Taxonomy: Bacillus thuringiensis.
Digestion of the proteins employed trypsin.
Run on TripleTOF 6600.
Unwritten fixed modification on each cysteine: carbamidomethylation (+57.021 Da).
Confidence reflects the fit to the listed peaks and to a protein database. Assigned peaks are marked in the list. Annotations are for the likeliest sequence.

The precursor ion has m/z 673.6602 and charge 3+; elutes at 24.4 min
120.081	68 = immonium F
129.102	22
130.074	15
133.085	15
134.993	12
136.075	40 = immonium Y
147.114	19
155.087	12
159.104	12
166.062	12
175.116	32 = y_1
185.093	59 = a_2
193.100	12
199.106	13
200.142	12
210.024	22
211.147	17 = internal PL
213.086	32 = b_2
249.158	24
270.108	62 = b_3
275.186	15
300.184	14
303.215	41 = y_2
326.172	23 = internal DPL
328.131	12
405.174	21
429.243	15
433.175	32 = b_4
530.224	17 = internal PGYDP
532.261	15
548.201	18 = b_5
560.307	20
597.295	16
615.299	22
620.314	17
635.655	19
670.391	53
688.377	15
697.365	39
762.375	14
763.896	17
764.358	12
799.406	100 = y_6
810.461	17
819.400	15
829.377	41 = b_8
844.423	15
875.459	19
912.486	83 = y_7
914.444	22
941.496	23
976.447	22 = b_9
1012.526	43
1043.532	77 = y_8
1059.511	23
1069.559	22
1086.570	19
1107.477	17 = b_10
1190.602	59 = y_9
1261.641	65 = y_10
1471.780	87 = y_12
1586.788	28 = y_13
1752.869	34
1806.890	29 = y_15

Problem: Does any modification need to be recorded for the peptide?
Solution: No reportable modification.

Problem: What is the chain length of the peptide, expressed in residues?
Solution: Peptide length = 17 residues.

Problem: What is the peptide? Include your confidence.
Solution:
1. DPGYDPLAFMIEETHKR: 99%